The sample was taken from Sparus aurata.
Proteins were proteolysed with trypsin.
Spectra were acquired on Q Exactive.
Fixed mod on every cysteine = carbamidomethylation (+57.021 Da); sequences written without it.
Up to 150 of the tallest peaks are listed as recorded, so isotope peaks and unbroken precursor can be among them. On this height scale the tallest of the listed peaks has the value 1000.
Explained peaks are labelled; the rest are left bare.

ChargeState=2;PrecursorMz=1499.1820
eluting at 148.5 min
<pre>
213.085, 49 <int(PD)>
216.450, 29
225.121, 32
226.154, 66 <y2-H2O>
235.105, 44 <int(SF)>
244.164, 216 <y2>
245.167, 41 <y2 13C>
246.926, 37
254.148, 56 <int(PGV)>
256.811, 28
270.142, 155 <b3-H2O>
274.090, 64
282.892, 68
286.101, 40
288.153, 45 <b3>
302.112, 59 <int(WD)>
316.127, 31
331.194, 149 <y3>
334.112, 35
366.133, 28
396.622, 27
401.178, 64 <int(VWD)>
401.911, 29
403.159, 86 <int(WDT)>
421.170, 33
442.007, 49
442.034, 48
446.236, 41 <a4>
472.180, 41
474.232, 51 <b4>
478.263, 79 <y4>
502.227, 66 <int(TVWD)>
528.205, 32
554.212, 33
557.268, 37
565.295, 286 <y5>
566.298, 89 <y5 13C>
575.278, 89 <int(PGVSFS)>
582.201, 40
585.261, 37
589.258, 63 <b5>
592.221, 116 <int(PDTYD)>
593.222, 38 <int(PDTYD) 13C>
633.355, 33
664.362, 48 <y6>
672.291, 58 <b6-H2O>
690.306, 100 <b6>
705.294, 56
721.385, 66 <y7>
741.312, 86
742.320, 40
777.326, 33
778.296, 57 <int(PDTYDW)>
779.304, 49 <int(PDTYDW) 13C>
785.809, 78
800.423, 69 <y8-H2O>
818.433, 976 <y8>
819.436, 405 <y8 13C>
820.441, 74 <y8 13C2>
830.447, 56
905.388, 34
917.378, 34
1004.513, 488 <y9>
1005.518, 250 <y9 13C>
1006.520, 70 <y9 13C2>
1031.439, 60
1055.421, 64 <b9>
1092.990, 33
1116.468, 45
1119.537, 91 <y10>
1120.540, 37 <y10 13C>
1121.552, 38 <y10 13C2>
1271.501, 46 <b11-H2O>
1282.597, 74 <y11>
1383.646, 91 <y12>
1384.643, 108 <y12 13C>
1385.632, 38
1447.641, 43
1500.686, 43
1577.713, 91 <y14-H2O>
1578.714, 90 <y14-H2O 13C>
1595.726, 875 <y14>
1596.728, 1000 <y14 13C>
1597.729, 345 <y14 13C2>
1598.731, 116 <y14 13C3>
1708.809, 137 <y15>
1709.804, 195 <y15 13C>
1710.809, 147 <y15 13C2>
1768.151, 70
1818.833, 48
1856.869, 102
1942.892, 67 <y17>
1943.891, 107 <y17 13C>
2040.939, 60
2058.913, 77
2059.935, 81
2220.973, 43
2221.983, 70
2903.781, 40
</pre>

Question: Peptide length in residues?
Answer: 26 residues in total.

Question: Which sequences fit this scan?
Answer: STVWDTSYDSFLPDTYDWPGVSFSPK
Confidence in the match: 0.99

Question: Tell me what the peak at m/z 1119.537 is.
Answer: Identity of m/z 1119.537: y10 - the last 10 residues (DWPGVSFSPK), charge 1+.

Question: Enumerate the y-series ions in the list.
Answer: y2, y3, y4, y5, y6, y7, y8, y9, y10, y11, y12, y14, y15 and y17.

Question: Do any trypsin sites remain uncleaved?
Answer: None present.

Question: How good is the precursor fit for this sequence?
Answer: The theoretical value, m/z 1499.1769, yields a relative error of +3.4 ppm.